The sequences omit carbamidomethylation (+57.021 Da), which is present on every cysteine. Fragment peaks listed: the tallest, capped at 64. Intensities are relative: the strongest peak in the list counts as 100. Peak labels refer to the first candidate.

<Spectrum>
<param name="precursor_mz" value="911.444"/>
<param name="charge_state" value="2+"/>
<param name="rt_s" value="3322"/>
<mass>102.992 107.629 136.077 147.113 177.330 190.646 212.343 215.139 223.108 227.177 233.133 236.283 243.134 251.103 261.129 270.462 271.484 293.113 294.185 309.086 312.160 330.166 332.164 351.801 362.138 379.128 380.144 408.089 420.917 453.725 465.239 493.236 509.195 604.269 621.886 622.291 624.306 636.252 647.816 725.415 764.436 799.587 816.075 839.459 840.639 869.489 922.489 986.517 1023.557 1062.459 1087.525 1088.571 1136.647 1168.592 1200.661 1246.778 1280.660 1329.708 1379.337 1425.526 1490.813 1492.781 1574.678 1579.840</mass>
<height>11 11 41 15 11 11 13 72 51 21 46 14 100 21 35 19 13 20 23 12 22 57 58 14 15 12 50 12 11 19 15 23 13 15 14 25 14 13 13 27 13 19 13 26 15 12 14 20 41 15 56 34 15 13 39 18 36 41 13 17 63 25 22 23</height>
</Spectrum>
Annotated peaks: y1 = 147.113, y2 = 294.185, y9 = 1087.525, b2 = 243.134, b3 = 330.166, b3-H2O = 312.160, a2 = 215.139, internal ESY-H2O = 362.138, internal ESY = 380.144, Y immonium = 136.077
Best candidate: LESYEITM[Oxidation]NGFNLFK
Conf.: 90%
Bond coverage: 5 of 14
From protein: Ubiquitin carboxyl-terminal hydrolase 24 (USP24, Q9UPU5)
Residues: 779-793
Organism: Homo sapiens

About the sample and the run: The sample under study is from Homo sapiens. Enzyme: trypsin. Fragmentation was carried out by HCD.